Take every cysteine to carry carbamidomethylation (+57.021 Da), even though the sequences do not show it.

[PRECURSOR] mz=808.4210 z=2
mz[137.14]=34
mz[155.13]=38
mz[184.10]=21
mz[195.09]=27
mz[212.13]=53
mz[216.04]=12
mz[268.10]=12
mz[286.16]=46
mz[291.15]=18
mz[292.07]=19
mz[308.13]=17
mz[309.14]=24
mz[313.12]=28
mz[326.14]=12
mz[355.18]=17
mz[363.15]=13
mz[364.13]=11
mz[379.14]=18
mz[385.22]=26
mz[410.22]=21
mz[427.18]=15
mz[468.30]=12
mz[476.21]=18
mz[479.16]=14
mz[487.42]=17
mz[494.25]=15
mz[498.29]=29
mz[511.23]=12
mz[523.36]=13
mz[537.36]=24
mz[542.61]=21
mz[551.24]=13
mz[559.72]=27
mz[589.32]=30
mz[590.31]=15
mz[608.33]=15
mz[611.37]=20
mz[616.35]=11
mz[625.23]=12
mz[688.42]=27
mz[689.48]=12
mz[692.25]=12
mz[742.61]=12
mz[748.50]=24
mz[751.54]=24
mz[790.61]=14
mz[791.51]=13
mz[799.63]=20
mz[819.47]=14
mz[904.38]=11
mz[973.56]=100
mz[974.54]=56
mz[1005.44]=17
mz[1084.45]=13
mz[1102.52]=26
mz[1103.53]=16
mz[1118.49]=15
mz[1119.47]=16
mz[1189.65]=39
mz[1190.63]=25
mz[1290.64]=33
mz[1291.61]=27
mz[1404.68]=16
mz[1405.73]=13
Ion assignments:
y1: 155.13
y2: 286.16
y3: 385.22
y4: 498.29
y5: 611.37
y6: 748.50
y8: 973.56
y8^2+: 487.42
y9: 1102.52
y10: 1189.65
y11: 1290.64
y12: 1404.68
y13^2+: 751.54
b2: 212.13
b3: 326.14
b4: 427.18
b9: 1005.44
b10: 1118.49
b10^2+: 559.72
y1-H2O: 137.14
y2-H2O: 268.10
b2-NH3: 195.09
b3-H2O: 308.13
b3-NH3: 309.14
b4-NH3: 410.22
b6-H2O: 625.23
a2: 184.10
parent-H2O^2+: 799.63
y8 M+1: 974.54
y9 M+1: 1103.53
y10 M+1: 1190.63
y11 M+1: 1291.61
y12 M+1: 1405.73
Putative peptide: NPNTSEPQHLLVMK[Label:13C(6)15N(2)]
Confidence in the match: firm, 99%
Close rivals: none in contention
PTMs: a heavy SILAC label on K14
Molecular formula: C63[13C]6H114N18[15N]2O22S
Calculated monoisotopic mass: 1614.8279 Da
Mass error: -0.3 ppm
Matched intensity: 65%
Backbone bonds with an ion: 12 of 13
Neutral mass: 1614.827 Da

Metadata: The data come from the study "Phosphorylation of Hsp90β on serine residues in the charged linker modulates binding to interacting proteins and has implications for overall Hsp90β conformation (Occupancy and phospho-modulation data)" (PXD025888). The origin of the sample is Homo sapiens. Acquired on Orbitrap Fusion. Expect fragment mass errors of up to 0.5 m/z.